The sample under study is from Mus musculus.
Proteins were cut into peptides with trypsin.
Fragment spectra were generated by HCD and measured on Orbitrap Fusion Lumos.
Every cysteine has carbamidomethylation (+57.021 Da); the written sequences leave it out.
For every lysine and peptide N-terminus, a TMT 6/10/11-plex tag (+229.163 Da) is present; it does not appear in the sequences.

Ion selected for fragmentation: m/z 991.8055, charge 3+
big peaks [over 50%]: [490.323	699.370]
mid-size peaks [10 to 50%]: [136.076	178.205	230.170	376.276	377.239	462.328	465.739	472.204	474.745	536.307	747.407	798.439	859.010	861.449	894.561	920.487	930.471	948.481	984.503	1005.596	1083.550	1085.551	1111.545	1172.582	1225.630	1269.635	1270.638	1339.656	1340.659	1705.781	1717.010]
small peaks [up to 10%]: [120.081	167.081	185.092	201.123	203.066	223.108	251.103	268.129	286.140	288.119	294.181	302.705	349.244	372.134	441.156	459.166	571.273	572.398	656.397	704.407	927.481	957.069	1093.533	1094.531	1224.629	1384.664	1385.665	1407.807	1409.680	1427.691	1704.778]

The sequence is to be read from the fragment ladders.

The 3+ precursor at m/z 991.8055 corresponds to a neutral mass of 2972.395 Da.

y series, C-terminal end first, starting from the mass of water plus a proton (19.018):
y1 376.276: +357.258 = K(+229.16)
y2 536.307: +160.031 = C(+57.02)
y3 699.370: +163.063 = Y
y4 798.439: +99.069 = V
y5 927.481: +129.042 = E
y6 984.503: +57.022 = G
y7 1085.551: +101.048 = T
y8 1172.582: +87.031 = S
y9 1269.635: +97.053 = P
y10 1384.664: +115.029 = D
Subtract the last y ion from the whole peptide (MH+): 1588.74 = a gap, left open

Reading the b ions from the N-terminus, with a proton (1.007) as the start:
b1 377.239: +376.232 = F with the terminal +229.16
b2 490.323: +113.084 = L/I
b4 747.407: +257.084 = perhaps C(+57.02) + P, or E + Q (order unknown)
b5 861.449: +114.042 = N
b6 948.481: +87.032 = S
b7 1111.545: +163.064 = Y
b8 1224.629: +113.084 = L/I
b9 1339.656: +115.027 = D
b ion 1704.778: +365.122 = a gap, left open

b 1339.656 plus y 1384.664 differs from the neutral mass plus two protons by 250.09 = perhaps S + Y (order unknown)

These steps get as far as FL(257.084 Da)NSYLD(250.09 Da)DPSTGEVYCK, leaving the gaps open. L = Leu or Ile.

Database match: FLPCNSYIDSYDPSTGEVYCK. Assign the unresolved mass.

257.084: PC[+57.0215], 257.083 by calculation
250.09: SY, 250.095 by calculation
Whole peptide: calculated 2972.398 Da, measured 2972.395.

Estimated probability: 0.99
Assignments:
490.323  b2
699.370  y3
536.307  y2
136.076  Imm-Y
1270.638  y9 13C
377.239  b1
1269.635  y9
230.170  intact tag
948.481  b6
376.276  y1
798.439  y4
1111.545  b7
984.503  y6
930.471  b6-H2O
747.407  b4
861.449  b5
1085.551  y7
462.328  a2
1340.659  b9 13C
1083.550  a7
1172.582  y8
1339.656  b9
920.487  a6
1705.781  b12 13C
472.204  internal PSTGE
1225.630  b8 13C
927.481  y5
1224.629  b8
349.244  a1
1385.665  y10 13C
223.108  internal SY-CO
1384.664  y10
268.129  internal PST-H2O
120.081  Imm-F
288.119  internal TGE
167.081  internal PS-H2O
185.092  internal PS
372.134  internal PCN
1094.531  b7-H2O 13C
286.140  internal PST
1093.533  b7-H2O
1704.778  b12
251.103  internal SY
571.273  internal PSTGEV
459.166  internal PCNS
203.066  internal DS